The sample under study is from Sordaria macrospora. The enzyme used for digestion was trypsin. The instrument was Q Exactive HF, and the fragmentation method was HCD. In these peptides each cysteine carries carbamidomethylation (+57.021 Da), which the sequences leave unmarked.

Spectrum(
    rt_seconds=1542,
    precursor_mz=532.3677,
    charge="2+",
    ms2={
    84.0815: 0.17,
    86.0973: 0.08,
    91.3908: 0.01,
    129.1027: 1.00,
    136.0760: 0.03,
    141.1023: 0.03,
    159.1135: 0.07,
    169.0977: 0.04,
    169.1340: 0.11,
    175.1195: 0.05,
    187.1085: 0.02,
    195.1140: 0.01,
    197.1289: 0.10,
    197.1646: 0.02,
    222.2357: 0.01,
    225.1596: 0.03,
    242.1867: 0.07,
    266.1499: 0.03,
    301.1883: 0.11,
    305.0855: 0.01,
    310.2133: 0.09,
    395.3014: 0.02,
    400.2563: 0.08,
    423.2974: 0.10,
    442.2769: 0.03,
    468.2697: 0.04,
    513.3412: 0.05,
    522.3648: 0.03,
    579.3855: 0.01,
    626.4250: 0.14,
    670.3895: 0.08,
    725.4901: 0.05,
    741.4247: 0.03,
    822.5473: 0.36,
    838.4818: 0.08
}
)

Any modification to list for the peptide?
No, none.

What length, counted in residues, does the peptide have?
The peptide has 10 residues.

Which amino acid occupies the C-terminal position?
K = lysine.

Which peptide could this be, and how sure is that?
LKPVILVGPK [99%]

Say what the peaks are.
* 84.0815 = immonium K-NH3
* 86.0973 = immonium L/I
* 129.1027 = y(1)-H2O+
* 225.1596 = b(2)-NH3+
* 242.1867 = b(2)+
* 301.1883 = y(3)+
* 310.2133 = internal PVI
* 400.2563 = y(4)+
* 423.2974 = internal PVIL
* 513.3412 = y(5)+
* 522.3648 = internal PVILV
* 579.3855 = internal PVILVG
* 626.4250 = y(6)+
* 725.4901 = y(7)+
* 822.5473 = y(8)+

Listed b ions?
b2.

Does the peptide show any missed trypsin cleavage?
No missed sites.